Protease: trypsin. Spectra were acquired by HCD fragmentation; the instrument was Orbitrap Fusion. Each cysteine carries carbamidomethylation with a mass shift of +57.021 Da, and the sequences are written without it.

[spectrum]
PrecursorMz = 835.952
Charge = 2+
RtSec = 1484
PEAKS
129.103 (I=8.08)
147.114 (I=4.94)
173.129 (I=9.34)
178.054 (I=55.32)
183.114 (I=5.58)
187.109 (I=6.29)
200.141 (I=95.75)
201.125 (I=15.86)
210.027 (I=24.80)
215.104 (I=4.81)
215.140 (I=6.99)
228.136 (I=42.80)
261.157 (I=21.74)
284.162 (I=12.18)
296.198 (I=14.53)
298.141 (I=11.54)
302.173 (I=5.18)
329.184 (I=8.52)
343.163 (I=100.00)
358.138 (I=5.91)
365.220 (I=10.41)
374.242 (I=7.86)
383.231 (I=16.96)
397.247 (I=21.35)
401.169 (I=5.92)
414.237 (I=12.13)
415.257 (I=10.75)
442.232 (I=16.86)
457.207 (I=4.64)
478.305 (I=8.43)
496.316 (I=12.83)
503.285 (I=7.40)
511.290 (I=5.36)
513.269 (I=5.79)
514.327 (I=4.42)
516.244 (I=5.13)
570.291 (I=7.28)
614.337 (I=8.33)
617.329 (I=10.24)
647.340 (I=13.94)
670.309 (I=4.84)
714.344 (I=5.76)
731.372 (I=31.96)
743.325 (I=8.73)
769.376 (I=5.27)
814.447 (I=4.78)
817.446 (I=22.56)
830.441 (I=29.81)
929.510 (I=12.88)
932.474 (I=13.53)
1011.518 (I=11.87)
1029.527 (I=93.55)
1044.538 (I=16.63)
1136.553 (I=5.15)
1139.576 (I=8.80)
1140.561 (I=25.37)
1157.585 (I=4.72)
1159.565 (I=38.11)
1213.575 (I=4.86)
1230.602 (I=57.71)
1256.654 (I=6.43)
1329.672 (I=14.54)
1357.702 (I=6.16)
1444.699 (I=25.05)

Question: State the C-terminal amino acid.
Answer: K (lysine).

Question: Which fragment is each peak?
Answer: y1-H2O at 129.103, y1 at 147.114, a2 at 173.129, b2-H2O at 183.114, b2 at 201.125, internal-GIG at 228.136, y2 at 261.157, internal-SIT-H2O at 284.162, b3-H2O at 296.198, internal-SIT at 302.173, internal-TVQ at 329.184, internal-VEN at 343.163, b4-H2O at 397.247, b4 at 415.257, b5-H2O at 496.316, b5 at 514.327, y11-H2O^2 at 570.291, y6 at 647.340, y8 at 817.446, y9 at 932.474, y10-H2O at 1011.518, y10 at 1029.527, y11-H2O at 1139.576, y11-NH3 at 1140.561, y11 at 1157.585, y12 at 1256.654, y13 at 1357.702

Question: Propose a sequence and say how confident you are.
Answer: LSITVQPN(+0.98)GIGTVENK
Assignment confidence: secure, 99%

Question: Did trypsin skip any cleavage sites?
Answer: Zero missed sites.